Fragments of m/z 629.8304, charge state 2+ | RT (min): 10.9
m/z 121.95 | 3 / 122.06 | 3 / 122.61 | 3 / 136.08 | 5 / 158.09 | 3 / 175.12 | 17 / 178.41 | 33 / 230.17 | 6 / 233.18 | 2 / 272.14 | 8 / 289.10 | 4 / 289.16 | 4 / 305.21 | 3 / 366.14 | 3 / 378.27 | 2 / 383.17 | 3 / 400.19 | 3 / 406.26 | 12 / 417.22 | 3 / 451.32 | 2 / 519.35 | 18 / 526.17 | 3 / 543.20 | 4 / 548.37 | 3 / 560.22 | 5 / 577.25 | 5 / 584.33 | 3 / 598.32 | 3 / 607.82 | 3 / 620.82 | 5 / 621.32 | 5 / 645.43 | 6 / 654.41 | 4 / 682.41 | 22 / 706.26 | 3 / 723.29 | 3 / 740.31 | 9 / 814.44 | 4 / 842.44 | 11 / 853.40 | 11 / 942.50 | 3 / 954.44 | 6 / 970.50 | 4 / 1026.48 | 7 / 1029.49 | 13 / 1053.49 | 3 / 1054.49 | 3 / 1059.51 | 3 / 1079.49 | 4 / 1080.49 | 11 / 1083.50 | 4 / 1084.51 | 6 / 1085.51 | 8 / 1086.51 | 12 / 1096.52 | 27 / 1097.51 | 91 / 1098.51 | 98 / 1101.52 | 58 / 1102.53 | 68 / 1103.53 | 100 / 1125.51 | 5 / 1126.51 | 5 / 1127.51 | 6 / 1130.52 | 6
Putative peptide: [TMTpro]-TIYC[Carbamidomethyl]QNR, probability 99%
Modified residues: a TMTpro tag on the N-terminus and carbamidomethylation on C4 | Precursor mass error: +0.2 ppm | Matched intensity: 21% | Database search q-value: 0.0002 | Protein match: SUMO-conjugating enzyme UBC9 (UBE2I, P63279) | Residues: 135-141 | Taxon: Homo sapiens | Precursor neutral mass: 1257.646 Da | Cleavage: one end was not made by the enzyme | Order not shown by the fragments: none
Peak assignments:
* 136.08 = imm Y
* 158.09 = y1-NH3
* 175.12 = y1
* 272.14 = y2-NH3
* 289.16 = y2
* 305.21 = intact tag
* 378.27 = a1
* 400.19 = y3-NH3
* 406.26 = b1
* 417.22 = y3
* 519.35 = b2
* 560.22 = y4-NH3
* 577.25 = y4
* 620.82 = p-H2O^2
* 621.32 = p-NH3^2
* 654.41 = a3
* 682.41 = b3
* 723.29 = y5-NH3
* 740.31 = y5
* 814.44 = a4
* 842.44 = b4
* 853.40 = y6
* 942.50 = a5
* 970.50 = b5

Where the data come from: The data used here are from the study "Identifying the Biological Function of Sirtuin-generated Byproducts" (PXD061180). Source species: Homo sapiens. The sample was digested using trypsin. Fragmentation was carried out by HCD, with Orbitrap Fusion Lumos as the instrument.